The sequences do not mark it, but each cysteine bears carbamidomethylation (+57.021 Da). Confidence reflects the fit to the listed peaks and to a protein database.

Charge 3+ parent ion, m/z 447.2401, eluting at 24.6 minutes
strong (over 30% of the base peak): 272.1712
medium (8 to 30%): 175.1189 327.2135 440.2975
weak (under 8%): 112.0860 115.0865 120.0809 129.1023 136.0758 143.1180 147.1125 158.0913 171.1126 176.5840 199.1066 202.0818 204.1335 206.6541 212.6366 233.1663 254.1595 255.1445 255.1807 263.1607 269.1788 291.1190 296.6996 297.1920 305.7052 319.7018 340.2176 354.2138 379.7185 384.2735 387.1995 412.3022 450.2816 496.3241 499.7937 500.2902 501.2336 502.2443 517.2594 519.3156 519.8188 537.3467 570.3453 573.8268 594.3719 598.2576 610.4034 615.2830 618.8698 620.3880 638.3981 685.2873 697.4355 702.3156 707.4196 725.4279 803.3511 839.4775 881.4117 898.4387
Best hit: GLRLPTSNNDPR
Confidence: 0.99
Not ruled out: n/a
Elemental formula: C55H94N20O19
Calculated monoisotopic mass: 1338.7004 Da
Precursor mass error: -1.4 ppm
Bond coverage: 10 of 11
Measured neutral mass: 1338.698 Da
Stretches of unproven order: G1-L2
Matched peaks: imm(R-NH3) = 112.09, a2 = 143.12, y1-NH3 = 158.09, b2 = 171.11, y1 = 175.12, int PT = 199.11, int SN = 202.08, y2-H2O = 254.16, y2-NH3 = 255.14, b5(2+) = 269.18, y2 = 272.17, b6(2+) = 319.70, b3 = 327.21, b7-H2O(2+) = 354.21, y3 = 387.20, a4 = 412.30, b4 = 440.30, b5 = 537.35, y5-NH3 = 598.26, a6 = 610.40, y5 = 615.28, b6-H2O = 620.39, b6 = 638.40, y6-NH3 = 685.29, a7 = 697.44, y6 = 702.32, b7-H2O = 707.42, b7 = 725.43, b8 = 839.48

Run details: Fragmentation = HCD. Sample: chemically synthesised peptides.